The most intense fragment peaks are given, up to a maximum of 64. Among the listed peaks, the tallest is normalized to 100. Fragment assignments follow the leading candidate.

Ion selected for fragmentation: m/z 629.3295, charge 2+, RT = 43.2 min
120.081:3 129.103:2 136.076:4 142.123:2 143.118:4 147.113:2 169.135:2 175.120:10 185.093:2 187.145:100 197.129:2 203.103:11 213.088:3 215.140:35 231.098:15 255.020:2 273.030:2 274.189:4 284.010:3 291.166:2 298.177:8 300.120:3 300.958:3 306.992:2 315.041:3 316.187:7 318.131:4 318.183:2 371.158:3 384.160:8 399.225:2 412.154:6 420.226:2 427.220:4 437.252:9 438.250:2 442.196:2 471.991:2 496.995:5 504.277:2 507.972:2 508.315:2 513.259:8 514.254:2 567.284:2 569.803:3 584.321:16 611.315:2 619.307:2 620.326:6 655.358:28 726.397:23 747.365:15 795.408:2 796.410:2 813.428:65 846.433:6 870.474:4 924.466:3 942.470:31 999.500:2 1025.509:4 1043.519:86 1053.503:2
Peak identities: a2 at 187.145; y9 at 1043.519; y7 at 813.428; b2 at 215.140; y8 at 942.470; y5 at 655.358; y6 at 726.397; y4 at 584.321; int. TE at 231.098; int. TE-CO at 203.103; y1 at 175.120; y3 at 437.252; y9-H2O++ at 513.259; b3-H2O at 298.177; b3 at 316.187; parent-H2O++ at 620.326; b4-H2O at 427.220; y9-H2O at 1025.509; int. TES at 318.131; imm(Y) at 136.076; y2 at 274.189; int. TES-H2O at 300.120; imm(F) at 120.081; int. TE-H2O at 213.088; y8-H2O at 924.466; y10-H2O++ at 569.803; y3-NH3 at 420.226; b5-H2O at 514.254; b2-H2O at 197.129
Suggested sequence: TLTESAAFYVR - near certain, 99%
Molecular formula: C57H88N14O18
Calculated monoisotopic mass: 1256.6401 Da
Measured neutral mass: 1256.644 Da
Stretches of unproven order: T1-L2

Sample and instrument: The origin of the sample is Homo sapiens. Tandem mass spectra were obtained by HCD.